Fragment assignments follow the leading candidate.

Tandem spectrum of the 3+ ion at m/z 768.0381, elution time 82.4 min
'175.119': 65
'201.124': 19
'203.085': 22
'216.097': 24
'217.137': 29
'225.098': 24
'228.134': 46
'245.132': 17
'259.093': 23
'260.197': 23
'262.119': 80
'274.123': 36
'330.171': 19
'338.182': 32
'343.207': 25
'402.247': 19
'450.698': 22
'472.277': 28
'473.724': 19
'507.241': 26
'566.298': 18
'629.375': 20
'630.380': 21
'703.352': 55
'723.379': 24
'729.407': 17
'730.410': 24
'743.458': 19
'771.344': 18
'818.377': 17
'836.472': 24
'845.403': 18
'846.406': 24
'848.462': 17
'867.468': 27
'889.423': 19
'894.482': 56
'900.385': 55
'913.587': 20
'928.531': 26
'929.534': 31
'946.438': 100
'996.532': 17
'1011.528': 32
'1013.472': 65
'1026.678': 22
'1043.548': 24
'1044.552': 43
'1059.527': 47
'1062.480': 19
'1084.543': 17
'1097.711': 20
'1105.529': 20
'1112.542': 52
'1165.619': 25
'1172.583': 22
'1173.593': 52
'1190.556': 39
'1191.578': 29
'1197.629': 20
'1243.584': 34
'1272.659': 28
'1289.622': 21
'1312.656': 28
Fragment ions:
175.12 → y1
338.18 → y2
450.70 → b7++
473.72 → y8++
507.24 → b8++
566.30 → y4
703.35 → y5
771.34 → b6
818.38 → y6
889.42 → y7
900.39 → b7
946.44 → y8
1013.47 → b8
1059.53 → y9
1084.54 → a9
1112.54 → b9
1190.56 → y10
1243.58 → b10
1289.62 → y11
Hits:
* MRPEQEELVMLGADHVEYR - 99%
PTMs: none
Chemical formula: C98H156N28O32S2
Precursor error: +1.9 ppm
Matched intensity: 37%
Cleavages seen: 12 of 18
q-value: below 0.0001
Protein: Protein-tyrosine sulfotransferase 2 (Tpst2, O88856)
Location: 44-62
Precursor neutral mass: 2301.092 Da
Residues the ladder does not order: M1-E6, V16-E17

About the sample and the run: The sample analysed here came from Mus musculus. Experimental condition: genotype: wild type. Digested with trypsin. The fragmentation method was HCD.